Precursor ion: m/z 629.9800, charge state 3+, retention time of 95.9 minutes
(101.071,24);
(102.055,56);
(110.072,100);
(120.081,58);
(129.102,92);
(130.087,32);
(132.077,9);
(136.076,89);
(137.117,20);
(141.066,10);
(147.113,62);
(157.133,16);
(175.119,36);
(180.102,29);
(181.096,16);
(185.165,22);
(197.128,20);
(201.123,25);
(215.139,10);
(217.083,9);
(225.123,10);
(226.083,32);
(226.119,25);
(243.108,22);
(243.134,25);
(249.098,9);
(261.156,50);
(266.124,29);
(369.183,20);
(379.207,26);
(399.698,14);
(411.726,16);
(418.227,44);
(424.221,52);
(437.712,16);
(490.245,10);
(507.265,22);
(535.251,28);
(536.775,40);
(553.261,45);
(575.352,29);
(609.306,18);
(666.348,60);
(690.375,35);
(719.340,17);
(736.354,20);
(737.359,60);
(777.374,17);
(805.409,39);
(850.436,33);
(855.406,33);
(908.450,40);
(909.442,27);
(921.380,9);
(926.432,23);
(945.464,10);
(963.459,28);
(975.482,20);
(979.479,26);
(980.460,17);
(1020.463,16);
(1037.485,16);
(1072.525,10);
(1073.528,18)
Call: LQHQTELENQLEYNK with an M+1 precursor
P(correct): 90%
Also possible: none found
Intensity explained: 58%; Bond coverage: 10 of 14; Taxon: Homo sapiens
Peaks accounted for: [(147.11, "y1"), (261.16, "y2"), (424.22, "y3"), (553.26, "y4"), (666.35, "y5"), (908.45, "y7"), (1037.49, "y8"), (379.21, "b3"), (507.27, "b4"), (737.36, "b6"), (369.18, "b6++"), (850.44, "b7"), (979.48, "b8"), (490.25, "b8++"), (129.10, "y1-H2O"), (130.09, "y1-NH3"), (535.25, "y4-H2O"), (777.37, "y6-NH3"), (1020.46, "y8-NH3"), (225.12, "b2-NH3"), (719.34, "b6-H2O"), (215.14, "internal EL-CO"), (243.11, "internal NQ"), (243.13, "internal EL"), (266.12, "internal QH"), (101.07, "immonium Q"), (102.06, "immonium E"), (110.07, "immonium H"), (136.08, "immonium Y")]

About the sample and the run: Organism(s): Homo sapiens. Proteolysis was carried out with trypsin. Fragmentation | HCD.